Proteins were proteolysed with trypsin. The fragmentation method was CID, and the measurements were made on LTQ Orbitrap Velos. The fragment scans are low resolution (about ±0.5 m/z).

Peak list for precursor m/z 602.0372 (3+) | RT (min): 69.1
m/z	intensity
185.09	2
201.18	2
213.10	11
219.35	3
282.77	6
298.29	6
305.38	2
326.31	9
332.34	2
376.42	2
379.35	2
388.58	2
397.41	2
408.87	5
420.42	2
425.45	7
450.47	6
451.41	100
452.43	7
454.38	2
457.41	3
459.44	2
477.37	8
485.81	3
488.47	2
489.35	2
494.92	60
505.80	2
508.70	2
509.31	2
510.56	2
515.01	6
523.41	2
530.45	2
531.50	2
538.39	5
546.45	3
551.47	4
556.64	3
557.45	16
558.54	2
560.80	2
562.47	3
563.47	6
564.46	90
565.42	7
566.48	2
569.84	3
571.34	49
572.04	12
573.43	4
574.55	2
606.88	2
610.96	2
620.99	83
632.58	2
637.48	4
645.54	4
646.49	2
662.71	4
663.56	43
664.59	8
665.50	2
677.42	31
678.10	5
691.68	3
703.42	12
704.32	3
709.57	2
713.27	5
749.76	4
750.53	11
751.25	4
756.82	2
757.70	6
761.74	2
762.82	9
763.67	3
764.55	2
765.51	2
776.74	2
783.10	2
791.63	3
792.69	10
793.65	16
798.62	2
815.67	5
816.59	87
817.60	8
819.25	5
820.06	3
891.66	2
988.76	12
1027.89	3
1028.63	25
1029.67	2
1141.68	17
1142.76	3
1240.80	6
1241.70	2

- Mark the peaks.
  451.41 y1
564.46 y2
282.77 y2++
663.56 y3
776.74 y4
891.66 y5
988.76 y6
494.92 y6++
551.47 y7++
376.42 b1
477.37 b2
703.42 b4
816.59 b5
408.87 b5++
457.41 b6++
1028.63 b7
515.01 b7++
1141.68 b8
571.34 b8++
1240.80 b9
620.99 b9++
677.42 b10++
645.54 y3-H2O
452.43 y1 isotope
565.42 y2 isotope
646.49 y3-H2O isotope
704.32 b4 isotope
817.60 b5 isotope
1029.67 b7 isotope
1142.76 b8 isotope
1241.70 b9 isotope

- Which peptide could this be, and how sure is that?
  [iTRAQ8plex]-ATPEIPDIVLK[iTRAQ8plex] (confidence 99%)